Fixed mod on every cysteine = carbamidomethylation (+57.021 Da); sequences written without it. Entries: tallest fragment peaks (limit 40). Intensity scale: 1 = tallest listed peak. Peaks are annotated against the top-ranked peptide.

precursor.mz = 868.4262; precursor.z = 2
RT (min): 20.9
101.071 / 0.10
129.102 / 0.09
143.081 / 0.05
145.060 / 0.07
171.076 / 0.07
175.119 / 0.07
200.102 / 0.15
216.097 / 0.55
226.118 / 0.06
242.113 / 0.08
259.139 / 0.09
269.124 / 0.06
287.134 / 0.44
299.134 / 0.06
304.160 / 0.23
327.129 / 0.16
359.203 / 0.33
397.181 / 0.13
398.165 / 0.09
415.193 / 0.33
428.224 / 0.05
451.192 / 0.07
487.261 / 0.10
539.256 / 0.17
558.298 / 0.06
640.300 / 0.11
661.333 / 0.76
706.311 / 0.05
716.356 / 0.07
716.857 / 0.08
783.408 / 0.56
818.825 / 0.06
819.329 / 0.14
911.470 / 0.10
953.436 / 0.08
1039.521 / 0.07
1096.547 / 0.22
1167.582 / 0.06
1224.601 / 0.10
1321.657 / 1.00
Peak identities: 175.119: y1 +R; 359.203: y3 +PS; 487.261: y4 +Q; 558.298: y5 +A; 783.408: y8 +PGA; 911.470: y9 +Q; 1039.521: y11 +GA; 1096.547: y12 +G; 1167.582: y13 +A; 1224.601: y14 +G; 1321.657: y15 +P; 661.333: y15²⁺; 145.060: b2 +SG; 216.097: b3 +A; 287.134: b4 +A; 415.193: b5 +Q; 640.300: b8 +PGA; 953.436: b12; 716.356: y16-H2O²⁺; 269.124: b4-H2O; 397.181: b5-H2O; 398.165: b5-NH3; 259.139: a4; 143.081: internal-AA; 200.102: internal-AQ; 226.118: internal-QP; 101.071: imm. Q; 716.857: y16-H2O²⁺ isotope
Shortlist:
* SGAAQPGAGGAQPGAAQPSR (0.99)
Chemical formula: C70H114N26O26
Calculated monoisotopic mass: 1734.8398 Da
Precursor error: -1.1 ppm
Bonds covered: 14 of 19
Taxon: Homo sapiens
Measured neutral mass: 1734.838 Da

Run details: The material is from Homo sapiens. Recorded for this sample: method: strong cation exchange fractionation; extract: strong cation exchange peptide fraction; fraction: SCX fraction 2. Protease: trypsin. Note that fragmentation was by HCD.